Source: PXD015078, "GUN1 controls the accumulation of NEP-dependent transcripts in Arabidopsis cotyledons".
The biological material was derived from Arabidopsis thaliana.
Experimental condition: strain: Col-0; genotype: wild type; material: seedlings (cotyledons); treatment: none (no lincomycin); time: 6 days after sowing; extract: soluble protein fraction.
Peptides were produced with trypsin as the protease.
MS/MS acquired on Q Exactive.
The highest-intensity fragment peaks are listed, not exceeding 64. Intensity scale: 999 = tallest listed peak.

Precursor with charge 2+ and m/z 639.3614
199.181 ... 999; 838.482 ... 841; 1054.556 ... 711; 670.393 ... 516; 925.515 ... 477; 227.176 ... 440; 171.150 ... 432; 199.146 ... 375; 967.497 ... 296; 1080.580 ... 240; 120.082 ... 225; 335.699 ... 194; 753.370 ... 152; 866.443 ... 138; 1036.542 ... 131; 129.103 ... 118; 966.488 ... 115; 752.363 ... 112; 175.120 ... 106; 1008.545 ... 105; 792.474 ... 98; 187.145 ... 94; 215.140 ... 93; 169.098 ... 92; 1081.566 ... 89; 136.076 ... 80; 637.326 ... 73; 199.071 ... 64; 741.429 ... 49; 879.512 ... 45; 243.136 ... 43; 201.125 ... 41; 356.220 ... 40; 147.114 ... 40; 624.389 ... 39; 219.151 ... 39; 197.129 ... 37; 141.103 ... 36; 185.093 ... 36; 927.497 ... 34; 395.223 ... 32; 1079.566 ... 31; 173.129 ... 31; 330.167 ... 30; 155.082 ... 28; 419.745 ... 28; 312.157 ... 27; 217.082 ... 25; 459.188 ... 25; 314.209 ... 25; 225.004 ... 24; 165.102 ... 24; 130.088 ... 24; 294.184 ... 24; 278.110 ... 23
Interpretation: VVITIDNQTFK
Confidence: 99%
Also possible: n/a
Modified residues: none
Elemental formula: C58H96N14O18
Matched intensity: 24%
Bond coverage: 7 of 10
Measured neutral mass: 1276.708 Da
Matched peaks: {"imm F": 120.082, "y1-H2O": 129.103, "y1-NH3": 130.088, "y1": 147.114, "a2": 171.150, "b2": 199.146, "y2": 294.184, "TID-H2O internal": 312.157, "VIT internal": 314.209, "TID internal": 330.167, "y3": 395.223, "DNQT internal": 459.188, "y5": 637.326, "y6": 752.363, "y8": 966.488, "b9-NH3": 967.497, "y9": 1079.566}